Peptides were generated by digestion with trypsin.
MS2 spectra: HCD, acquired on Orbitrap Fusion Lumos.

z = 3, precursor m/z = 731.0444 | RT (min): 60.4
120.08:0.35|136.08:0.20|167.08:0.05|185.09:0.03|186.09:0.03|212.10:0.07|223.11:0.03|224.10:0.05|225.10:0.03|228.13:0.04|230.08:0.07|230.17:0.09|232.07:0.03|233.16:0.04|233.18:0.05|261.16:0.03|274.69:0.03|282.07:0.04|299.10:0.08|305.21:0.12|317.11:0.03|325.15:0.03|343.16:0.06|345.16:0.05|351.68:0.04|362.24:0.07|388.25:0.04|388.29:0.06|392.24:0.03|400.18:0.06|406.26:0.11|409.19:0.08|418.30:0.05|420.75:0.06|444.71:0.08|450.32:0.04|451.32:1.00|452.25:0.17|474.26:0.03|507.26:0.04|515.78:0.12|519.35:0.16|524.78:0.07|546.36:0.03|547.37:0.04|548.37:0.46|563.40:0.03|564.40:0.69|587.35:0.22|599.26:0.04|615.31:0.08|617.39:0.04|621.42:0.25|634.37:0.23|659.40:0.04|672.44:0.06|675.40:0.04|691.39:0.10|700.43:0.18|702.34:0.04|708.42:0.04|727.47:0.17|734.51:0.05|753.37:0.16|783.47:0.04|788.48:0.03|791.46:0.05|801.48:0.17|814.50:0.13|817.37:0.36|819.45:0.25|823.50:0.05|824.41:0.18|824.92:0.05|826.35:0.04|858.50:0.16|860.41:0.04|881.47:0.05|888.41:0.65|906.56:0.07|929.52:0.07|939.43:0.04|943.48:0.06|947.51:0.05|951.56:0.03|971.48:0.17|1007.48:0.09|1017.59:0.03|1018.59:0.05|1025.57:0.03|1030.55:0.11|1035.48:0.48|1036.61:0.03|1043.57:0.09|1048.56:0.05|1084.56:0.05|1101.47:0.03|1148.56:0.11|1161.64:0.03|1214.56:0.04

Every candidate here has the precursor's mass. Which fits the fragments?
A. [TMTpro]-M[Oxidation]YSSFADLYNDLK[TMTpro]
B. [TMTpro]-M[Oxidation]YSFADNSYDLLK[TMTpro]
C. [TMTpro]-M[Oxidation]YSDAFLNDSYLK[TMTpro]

C, namely [TMTpro]-M[Oxidation]YSDAFLNDSYLK[TMTpro]. The matched b and y ions number 6 for A, 6 for B and 13 for C.

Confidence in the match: very strong, 99%
Peak annotations:
ion	m/z
imm F	120.08
imm Y	136.08
internal LN	228.13
internal ND	230.08
internal FL-CO	233.16
internal FL	261.16
internal NDS-H2O	299.10
whole tag	305.21
internal NDS	317.11
internal LND	343.16
y1	451.32
b1	452.25
y2	564.40
b2	615.31
b3	702.34
y3	727.47
b4-CH4SO	753.37
y4	814.50
b4	817.37
b5-CH4SO	824.41
a5	860.41
b5	888.41
y5	929.52
b6-CH4SO	971.48
a6	1007.48
b6	1035.48
y6	1043.57
b7-CH4SO	1084.56
b7	1148.56